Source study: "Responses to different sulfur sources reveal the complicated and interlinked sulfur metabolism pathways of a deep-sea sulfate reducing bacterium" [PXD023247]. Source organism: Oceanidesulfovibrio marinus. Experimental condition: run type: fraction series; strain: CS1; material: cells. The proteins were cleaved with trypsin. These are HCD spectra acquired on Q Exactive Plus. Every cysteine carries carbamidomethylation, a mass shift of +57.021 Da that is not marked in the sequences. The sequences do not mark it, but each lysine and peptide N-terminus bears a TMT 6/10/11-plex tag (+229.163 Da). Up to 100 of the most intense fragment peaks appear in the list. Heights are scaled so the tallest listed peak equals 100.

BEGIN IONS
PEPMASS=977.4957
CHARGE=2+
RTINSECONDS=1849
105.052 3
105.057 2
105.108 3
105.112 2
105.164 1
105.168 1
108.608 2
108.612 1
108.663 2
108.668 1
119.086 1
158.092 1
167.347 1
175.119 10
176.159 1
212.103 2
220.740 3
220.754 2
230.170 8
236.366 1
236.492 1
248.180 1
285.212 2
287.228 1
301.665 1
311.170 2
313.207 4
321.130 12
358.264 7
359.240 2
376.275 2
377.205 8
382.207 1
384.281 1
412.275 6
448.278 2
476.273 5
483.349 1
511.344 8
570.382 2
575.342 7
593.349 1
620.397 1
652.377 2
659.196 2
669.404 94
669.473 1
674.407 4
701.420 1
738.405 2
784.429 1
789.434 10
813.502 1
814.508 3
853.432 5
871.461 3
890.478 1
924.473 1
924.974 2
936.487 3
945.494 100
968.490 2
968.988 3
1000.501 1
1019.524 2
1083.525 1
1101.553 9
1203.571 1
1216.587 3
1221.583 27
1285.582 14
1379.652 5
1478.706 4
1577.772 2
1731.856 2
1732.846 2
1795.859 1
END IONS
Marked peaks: 158.092 (y1-NH3); 175.119 (y1); 212.103 (internal PN); 230.170 (tag ion); 311.170 (internal PNV); 359.240 (y3); 377.205 (b1); 382.207 (internal PNVA); 412.275 (b2-CH4SO); 448.278 (a2); 476.273 (b2); 511.344 (b3-CH4SO); 575.342 (b3); 652.377 (y6-NH3); 669.404 (y6); 674.407 (b4-CH4SO); 738.405 (b4); 784.429 (y7); 789.434 (b5-CH4SO); 853.432 (b5); 871.461 (y8); 890.478 (b6-CH4SO); 945.494 (parent-CH4SO(2+)); 968.490 (parent-H2O(2+)); 968.988 (parent-H2O(2+) 13C); 1000.501 (y9); 1019.524 (b7-CH4SO); 1083.525 (b7); 1101.553 (y10); 1216.587 (y11); 1221.583 (b9-CH4SO); 1285.582 (b9); 1379.652 (y12); 1478.706 (y13); 1577.772 (y14)
Candidates, best first:
1. M(+15.99)VVYDTESDPNVALR: 99%
Error: +2.7 ppm
Intensity explained: 81%
Backbone bonds with an ion: 11 of 14
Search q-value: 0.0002
Precursor neutral mass: 1952.977 Da